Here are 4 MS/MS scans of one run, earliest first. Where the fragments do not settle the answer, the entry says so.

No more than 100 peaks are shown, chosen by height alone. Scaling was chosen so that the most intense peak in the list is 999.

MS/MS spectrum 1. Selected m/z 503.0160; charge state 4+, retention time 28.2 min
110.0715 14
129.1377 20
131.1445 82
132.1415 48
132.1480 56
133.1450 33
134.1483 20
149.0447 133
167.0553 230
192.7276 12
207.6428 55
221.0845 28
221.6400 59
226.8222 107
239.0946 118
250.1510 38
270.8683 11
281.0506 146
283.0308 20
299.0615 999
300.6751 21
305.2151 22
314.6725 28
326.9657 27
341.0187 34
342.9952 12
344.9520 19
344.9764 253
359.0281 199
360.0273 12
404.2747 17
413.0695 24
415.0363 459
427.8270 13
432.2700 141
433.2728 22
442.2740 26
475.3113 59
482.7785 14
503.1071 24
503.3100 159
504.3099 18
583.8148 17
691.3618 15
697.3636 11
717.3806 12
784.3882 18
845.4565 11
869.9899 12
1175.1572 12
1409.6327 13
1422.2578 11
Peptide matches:
#1 [TMTpro]-HGESQW[Oxidation]NK[TMTpro]ENR (possible)
Ions assigned: y5^2 482.7785, y6^2 583.8148, y8^2 691.3618, y10^2 784.3882, b1 442.2740, b1^2 221.6400, b2^2 250.1510, b3^2 314.6725, b4-H2O 697.3636, immonium H 110.0715, tag ion 305.2151, reporter 129.1377, reporter 131.1445, reporter 132.1415, reporter 132.1480, reporter 133.1450, reporter 134.1483

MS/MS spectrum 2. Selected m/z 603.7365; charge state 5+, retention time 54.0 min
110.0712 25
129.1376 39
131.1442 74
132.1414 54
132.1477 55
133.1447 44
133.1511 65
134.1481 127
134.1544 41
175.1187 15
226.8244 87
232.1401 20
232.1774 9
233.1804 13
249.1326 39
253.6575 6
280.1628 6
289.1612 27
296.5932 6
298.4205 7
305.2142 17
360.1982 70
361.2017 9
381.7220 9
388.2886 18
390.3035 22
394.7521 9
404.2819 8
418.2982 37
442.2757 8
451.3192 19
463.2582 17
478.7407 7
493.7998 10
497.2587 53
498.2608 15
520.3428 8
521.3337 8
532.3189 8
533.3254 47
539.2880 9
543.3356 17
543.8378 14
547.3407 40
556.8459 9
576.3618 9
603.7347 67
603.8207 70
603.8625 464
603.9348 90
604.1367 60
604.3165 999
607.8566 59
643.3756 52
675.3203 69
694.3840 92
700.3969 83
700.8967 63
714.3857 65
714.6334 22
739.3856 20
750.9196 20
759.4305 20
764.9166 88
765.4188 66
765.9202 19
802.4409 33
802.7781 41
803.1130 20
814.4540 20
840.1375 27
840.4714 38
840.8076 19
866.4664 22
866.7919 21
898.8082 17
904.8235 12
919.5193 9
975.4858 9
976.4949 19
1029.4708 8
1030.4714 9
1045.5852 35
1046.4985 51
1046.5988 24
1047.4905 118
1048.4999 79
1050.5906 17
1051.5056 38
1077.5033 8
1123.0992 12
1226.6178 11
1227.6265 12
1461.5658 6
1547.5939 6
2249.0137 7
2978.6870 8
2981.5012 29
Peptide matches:
#1 [TMTpro]-LVDRPTVQ[Deamidated]ANEVSK[TMTpro]QELHAGGR with an M+1 precursor (probable)
Bond coverage: 15 of 21
Stretches of unproven order: V2-R4, P5-T6, S13-Q15, E16-L17
Ions assigned: y1 175.1187, y2 232.1401, y3 289.1612, y4 360.1982, y5 497.2587, y5^2 249.1326, y7 739.3856, b1 418.2982, b4^2 394.7521, b6^2 493.7998, b7^2 543.3356, b8^2 607.8566, b9^2 643.3756, b10^2 700.3969, b11^2 764.9166, b12^2 814.4540, a1 390.3035, immonium H 110.0712, tag ion 305.2142, reporter 129.1376, reporter 131.1442, reporter 132.1414, reporter 132.1477, reporter 133.1447, reporter 133.1511, reporter 134.1481, reporter 134.1544, y4+i 361.2017, y5+i 498.2608, b7^2+i 543.8378, b10^2+i 700.8967, b11^2+i 765.4188, b11^2+2i 765.9202

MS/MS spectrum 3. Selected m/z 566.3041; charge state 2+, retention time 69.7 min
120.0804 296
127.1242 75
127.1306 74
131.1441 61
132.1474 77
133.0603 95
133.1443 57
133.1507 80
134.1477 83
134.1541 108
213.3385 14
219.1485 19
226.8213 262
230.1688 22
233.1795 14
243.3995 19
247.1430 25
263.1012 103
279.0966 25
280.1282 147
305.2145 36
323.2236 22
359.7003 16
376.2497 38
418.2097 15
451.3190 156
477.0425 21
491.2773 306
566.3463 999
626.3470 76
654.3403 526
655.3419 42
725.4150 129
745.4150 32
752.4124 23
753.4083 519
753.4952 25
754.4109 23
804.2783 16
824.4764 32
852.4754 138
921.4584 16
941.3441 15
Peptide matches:
#1 [TMTpro]-ADYVVFN (probable)
Error: +0.3 ppm
Bond coverage: 5 of 6
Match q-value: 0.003
Stretches of unproven order: F6-N7
Ions assigned: y2 280.1282, b1 376.2497, b2 491.2773, b3 654.3403, b4 753.4083, b5 852.4754, y2-NH3 263.1012, a3 626.3470, a4 725.4150, a5 824.4764, internal VF-CO 219.1485, internal VF 247.1430, internal DY 279.0966, immonium F 120.0804, tag ion 305.2145, reporter 127.1242, reporter 127.1306, reporter 131.1441, reporter 132.1474, reporter 133.1443, reporter 133.1507, reporter 134.1477, reporter 134.1541, b3+i 655.3419, b4+i 754.4109

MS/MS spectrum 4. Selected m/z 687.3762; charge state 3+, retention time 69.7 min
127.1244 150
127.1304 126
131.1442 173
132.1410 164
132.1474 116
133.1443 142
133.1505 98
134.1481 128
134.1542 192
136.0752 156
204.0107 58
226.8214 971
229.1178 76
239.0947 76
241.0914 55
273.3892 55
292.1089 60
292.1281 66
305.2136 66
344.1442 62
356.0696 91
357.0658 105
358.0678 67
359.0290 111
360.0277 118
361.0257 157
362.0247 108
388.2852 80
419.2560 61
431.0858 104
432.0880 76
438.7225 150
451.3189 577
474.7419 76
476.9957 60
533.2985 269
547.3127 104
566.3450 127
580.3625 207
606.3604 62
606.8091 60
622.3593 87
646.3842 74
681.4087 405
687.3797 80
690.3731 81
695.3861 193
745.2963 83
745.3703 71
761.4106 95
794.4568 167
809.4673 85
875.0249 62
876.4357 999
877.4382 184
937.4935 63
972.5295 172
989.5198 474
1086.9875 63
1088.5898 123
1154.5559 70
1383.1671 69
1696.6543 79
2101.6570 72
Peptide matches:
#1 [TMTpro]-NNLDN[Deamidated]LVYQTEK[TMTpro] (confident)
Error: -0.7 ppm
Bond coverage: 11 of 11
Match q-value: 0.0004
Stretches of unproven order: none
Ions assigned: y1 451.3189, y2 580.3625, y3 681.4087, y4 809.4673, y5 972.5295, b1 419.2560, b2 533.2985, b3 646.3842, b4 761.4106, b5 876.4357, b6 989.5198, b7 1088.5898, prec^3 687.3797, internal LD 229.1178, internal YQ 292.1281, internal LDN[Deamidated] 344.1442, immonium Y 136.0752, tag ion 305.2136, reporter 127.1244, reporter 127.1304, reporter 131.1442, reporter 132.1410, reporter 132.1474, reporter 133.1443, reporter 133.1505, reporter 134.1481, reporter 134.1542, b5+i 877.4382

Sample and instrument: Enzymatic digestion was performed using trypsin. MS used: Orbitrap Fusion Lumos.